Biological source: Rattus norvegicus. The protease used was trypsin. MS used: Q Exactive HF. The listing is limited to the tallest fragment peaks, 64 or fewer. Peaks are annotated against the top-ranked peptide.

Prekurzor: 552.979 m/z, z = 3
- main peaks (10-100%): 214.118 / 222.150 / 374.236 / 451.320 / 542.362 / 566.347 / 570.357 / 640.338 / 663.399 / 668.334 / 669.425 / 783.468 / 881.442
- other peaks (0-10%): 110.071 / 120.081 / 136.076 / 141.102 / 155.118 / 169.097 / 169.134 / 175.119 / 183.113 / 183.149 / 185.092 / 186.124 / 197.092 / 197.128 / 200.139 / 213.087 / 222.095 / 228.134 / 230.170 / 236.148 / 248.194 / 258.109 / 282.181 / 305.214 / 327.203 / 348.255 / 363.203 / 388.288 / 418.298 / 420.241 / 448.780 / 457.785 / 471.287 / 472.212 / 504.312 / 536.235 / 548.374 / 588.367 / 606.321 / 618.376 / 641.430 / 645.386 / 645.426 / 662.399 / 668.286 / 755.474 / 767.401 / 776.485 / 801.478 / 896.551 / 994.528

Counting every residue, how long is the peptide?
The peptide has 9 residues.

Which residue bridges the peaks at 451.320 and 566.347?
The two peaks differ by 115.027; this matches aspartate (D), residue mass 115.027.

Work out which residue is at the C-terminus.
K (lysine).

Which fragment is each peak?
451.320 y1 +K[TMTpro], 566.347 y2 +D, 663.399 y3 +P, 776.485 y4 +L, 472.212 b1 +[TMTpro]-S[Phospho], 668.334 b3 +PV, 767.401 b4 +V, 881.442 b5 +N, 994.528 b6 +L, 645.386 y3-H2O, 471.287 b2-H3PO4, 570.357 b3-H3PO4, 669.425 b4-H3PO4, 783.468 b5-H3PO4, 896.551 b6-H3PO4, 640.338 a3, 169.134 internal PV-CO, 185.092 internal PD-CO, 186.124 internal VN-CO, 197.128 internal PV, 200.139 internal NL-CO, 213.087 internal PD, 214.118 internal VN, 228.134 internal NL, 327.203 internal VNL, 305.214 tag ion

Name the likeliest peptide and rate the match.
[TMTpro]-S[Phospho]PVVNLPDK[TMTpro]
Assignment confidence: 0.99

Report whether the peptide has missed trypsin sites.
Zero.

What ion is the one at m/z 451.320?
Ion y1 is the peak at m/z 451.320: the last residue (K), charge 1+.